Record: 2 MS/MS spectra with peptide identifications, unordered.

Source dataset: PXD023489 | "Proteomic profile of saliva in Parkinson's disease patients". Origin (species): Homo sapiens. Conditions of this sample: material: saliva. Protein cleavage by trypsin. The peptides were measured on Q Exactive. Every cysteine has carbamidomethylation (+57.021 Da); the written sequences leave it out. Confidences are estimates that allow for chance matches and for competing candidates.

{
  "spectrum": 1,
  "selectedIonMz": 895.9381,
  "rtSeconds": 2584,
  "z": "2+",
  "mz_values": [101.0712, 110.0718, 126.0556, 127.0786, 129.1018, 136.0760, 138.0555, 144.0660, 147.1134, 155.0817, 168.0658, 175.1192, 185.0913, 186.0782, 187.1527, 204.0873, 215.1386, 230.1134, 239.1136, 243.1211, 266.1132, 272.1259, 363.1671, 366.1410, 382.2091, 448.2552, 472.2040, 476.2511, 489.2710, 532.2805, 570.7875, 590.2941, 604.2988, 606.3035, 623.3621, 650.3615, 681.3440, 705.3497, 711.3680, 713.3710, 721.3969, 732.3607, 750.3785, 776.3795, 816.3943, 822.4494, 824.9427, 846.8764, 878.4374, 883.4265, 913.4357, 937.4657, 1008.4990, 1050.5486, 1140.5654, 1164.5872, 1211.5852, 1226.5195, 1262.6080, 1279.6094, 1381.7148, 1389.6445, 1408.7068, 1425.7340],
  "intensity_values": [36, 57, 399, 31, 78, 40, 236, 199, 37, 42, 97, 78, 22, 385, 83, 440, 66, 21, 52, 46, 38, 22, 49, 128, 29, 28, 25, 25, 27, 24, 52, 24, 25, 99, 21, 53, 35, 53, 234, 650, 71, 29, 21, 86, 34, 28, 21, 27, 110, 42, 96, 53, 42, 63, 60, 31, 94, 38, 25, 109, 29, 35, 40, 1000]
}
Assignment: TLAGGIHATDLNDK with O-linked sugar of composition HexNAc1Hex1 (+365.132 Da); the site is not settled (prob. 0.90)
Ion assignments: y1+ = 147.1134, y4+ = 489.2710, y5+ = 604.2988, y6+ = 705.3497, y7+ = 776.3795, y8+ = 913.4357, y11+ = 1140.5654, y11++ = 570.7875, y12+ = 1211.5852, y12++ = 606.3035, b2+ = 215.1386, b7+ = 650.3615, b8+ = 721.3969, b9+ = 822.4494, b10+ = 937.4657, b11+ = 1050.5486, b12+ = 1164.5872, b13+ = 1279.6094, y1-H2O+ = 129.1018, y9-H2O+ = 1008.4990, b5-H2O+ = 382.2091, b13-NH3+ = 1262.6080, oxonium HexNAc fragment = 138.0555, oxonium HexNAc fragment = 144.0660, oxonium HexNAc-2H2O = 168.0658, oxonium HexNAc-H2O = 186.0782, oxonium HexNAc = 204.0873, oxonium HexHexNAc = 366.1410, Y0++ = 713.3710, Y0+ = 1425.7340, imm H = 110.0718

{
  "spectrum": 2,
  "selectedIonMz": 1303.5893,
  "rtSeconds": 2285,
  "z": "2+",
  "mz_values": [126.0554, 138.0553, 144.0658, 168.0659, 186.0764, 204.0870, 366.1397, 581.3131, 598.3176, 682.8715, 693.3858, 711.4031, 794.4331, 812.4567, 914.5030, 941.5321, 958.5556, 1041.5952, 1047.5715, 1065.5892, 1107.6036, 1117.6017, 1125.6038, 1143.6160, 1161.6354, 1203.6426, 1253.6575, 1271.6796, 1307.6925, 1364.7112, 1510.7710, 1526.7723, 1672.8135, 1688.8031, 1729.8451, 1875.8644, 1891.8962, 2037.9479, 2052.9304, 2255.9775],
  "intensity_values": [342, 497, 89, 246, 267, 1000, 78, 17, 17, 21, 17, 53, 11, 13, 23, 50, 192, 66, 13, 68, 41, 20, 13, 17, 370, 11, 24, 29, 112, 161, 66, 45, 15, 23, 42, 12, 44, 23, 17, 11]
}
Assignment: TPLTAN(+1647.61)ITK (prob. 0.90)
Monoisotopic mass: 2605.1627 Da
Ion assignments: b6+ = 598.3176, b7+ = 711.4031, b8+ = 812.4567, b7-H2O+ = 693.3858, b8-H2O+ = 794.4331, oxonium HexNAc fragment = 138.0553, oxonium HexNAc fragment = 144.0658, oxonium HexNAc-2H2O = 168.0659, oxonium HexNAc-H2O = 186.0764, oxonium HexNAc = 204.0870, oxonium HexHexNAc = 366.1397, Y1++ = 581.3131, Y2++ = 682.8715, Y0+ = 958.5556, Y1+ = 1161.6354, Y1+Fuc+ = 1307.6925, Y2+ = 1364.7112, Y2+Fuc+ = 1510.7710, Y3+ = 1526.7723, Y4+ = 1688.8031